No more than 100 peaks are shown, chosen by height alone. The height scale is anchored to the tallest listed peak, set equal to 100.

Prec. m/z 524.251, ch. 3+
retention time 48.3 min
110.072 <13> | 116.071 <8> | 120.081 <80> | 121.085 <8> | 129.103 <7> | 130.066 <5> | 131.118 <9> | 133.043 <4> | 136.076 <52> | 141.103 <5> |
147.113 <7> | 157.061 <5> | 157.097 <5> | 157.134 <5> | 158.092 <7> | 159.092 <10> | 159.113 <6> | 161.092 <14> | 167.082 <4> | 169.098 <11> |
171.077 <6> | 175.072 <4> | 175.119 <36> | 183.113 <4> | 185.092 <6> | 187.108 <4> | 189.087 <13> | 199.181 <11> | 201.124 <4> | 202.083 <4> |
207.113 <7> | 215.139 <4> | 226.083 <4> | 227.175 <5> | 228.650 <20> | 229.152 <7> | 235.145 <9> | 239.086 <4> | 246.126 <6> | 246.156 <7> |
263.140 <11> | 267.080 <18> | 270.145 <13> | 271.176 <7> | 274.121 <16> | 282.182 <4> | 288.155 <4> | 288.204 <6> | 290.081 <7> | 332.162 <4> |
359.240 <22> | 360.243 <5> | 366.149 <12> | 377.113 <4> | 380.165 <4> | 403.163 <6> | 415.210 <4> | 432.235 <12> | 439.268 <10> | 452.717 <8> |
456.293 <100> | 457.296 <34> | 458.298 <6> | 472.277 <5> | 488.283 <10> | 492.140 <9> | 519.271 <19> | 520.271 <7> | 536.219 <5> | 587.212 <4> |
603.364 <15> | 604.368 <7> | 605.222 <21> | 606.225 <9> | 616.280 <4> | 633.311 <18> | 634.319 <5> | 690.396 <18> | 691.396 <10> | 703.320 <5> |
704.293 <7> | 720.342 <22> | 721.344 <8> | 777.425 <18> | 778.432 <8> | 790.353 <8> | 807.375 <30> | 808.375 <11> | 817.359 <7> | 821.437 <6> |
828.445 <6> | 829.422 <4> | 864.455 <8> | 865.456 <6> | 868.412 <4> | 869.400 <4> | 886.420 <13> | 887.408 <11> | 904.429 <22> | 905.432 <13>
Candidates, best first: {"TSVYCLPSSNSWAR": "very strong"}
Explained intensity: 36% | Bonds covered: 10 of 13 | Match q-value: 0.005 | Precursor neutral mass: 1569.731 Da | Order taken from the database: T1-S2, Y4-L6
Annotated peaks:
175.119  y1
246.156  y2
432.235  y3
519.271  y4
633.311  y5
720.342  y6
807.375  y7
904.429  y8
452.717  y8^2
189.087  b2
288.155  b3
158.092  y1-NH3
415.210  y3-NH3
616.280  y5-NH3
703.320  y6-NH3
790.353  y7-NH3
886.420  y8-H2O
887.408  y8-NH3
171.077  b2-H2O
270.145  b3-H2O
536.219  b5-H2O
161.092  a2
366.149  internal VYC
380.165  internal YCL
136.076  imm(Y)
159.092  imm(W)
520.271  y4 isotope
634.319  y5 isotope
721.344  y6 isotope
808.375  y7 isotope
905.432  y8 isotope

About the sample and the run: Protease: trypsin. Ion dissociation was performed by HCD.